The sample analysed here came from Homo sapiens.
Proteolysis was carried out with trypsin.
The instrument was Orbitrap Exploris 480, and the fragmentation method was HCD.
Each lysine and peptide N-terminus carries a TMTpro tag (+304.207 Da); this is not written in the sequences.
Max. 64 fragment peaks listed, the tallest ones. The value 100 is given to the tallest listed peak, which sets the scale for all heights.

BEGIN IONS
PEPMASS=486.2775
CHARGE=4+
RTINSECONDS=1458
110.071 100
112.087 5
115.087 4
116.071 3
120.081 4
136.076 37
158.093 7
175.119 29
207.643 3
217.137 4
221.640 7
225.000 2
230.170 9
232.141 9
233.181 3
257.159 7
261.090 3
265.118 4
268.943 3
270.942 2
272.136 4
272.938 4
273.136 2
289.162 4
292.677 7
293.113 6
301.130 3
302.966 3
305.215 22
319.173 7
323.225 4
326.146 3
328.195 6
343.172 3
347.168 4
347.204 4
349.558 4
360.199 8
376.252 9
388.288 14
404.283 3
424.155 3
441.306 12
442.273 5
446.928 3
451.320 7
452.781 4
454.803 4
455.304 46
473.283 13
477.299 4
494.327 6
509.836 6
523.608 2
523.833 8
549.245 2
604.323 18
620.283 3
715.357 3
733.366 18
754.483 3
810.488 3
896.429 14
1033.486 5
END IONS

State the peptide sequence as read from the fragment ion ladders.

The precursor ion at m/z 486.2775 carries charge 4+, so its neutral mass is 1941.081 Da.

From a start of water plus a proton (19.018), the y ions read from the C-terminal end:
y1 175.119: +156.101 = R
y2 289.162: +114.043 = N
y3 360.199: +71.037 = A
y4 473.283: +113.084 = L/I
y5 604.323: +131.040 = M
y6 733.366: +129.043 = E
y7 896.429: +163.063 = Y
y8 1033.486: +137.057 = H
Going from the last y ion to the whole peptide (MH+): 908.60 = a stretch that the mass alone does not identify

b series, N-terminal residue first, counted from a proton (1.007):
b1 376.252: +375.245 = A with the terminal +304.21
b2 477.299: +101.047 = T

Between the cleavages of b 477.299 and y 1033.486, by the precursor mass: 432.31 = K(+304.21)

The peptide that matches is ATKHYEMLANR, with a calculated mass of 1941.075 Da. Telling L from I takes more than these masses.

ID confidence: 0.99
Ion assignments: {"110.071": "H immonium", "455.304": "b3 2+", "136.076": "Y immonium", "175.119": "y1", "305.215": "whole tag", "733.366": "y6", "604.323": "y5", "896.429": "y7", "473.283": "y4", "376.252": "b1", "360.199": "y3", "523.833": "b4 2+", "158.093": "y1-NH3", "293.113": "internal YE", "112.087": "R-NH3 immonium", "1033.486": "y8", "349.558": "b4 3+", "272.136": "y2-NH3", "289.162": "y2", "265.118": "internal YE-CO", "477.299": "b2", "343.172": "y3-NH3", "715.357": "y6-H2O", "446.928": "b6 3+", "301.130": "internal HY", "261.090": "internal EM", "424.155": "internal YEM", "273.136": "internal HY-CO"}